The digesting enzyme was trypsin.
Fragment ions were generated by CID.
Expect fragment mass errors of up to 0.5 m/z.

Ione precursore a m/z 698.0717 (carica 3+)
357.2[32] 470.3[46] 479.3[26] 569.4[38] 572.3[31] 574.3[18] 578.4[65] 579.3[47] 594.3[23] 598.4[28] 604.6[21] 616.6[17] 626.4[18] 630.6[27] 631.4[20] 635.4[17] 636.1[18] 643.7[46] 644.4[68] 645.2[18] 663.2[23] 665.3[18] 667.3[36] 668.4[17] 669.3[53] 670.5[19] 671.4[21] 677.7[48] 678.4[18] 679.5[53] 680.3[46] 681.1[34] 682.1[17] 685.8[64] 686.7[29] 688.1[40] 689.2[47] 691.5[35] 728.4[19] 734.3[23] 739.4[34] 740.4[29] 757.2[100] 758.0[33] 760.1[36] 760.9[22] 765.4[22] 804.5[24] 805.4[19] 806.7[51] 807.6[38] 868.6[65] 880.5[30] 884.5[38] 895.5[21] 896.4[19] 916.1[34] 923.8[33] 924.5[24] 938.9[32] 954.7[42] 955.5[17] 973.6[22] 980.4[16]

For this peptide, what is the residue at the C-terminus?
That is lysine (K).

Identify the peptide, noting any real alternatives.
AINVDILGVELAGSAAQLPLK
Confidence: almost certain, 99%

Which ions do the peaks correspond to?
ion	m/z
y3	357.2
y4	470.3
b11++	569.4
y5	598.4
b6	626.4
y6	669.3
y6 M+1	670.5
y14++	677.7
y15++	734.3
b7	739.4
b18++	868.6
y9	884.5
b9	895.5
y19++	954.7
b20++	973.6

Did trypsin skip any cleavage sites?
Zero missed sites.

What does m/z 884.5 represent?
Peak at m/z 884.5, assigned y9: the last 9 residues (GSAAQLPLK), charge 1+.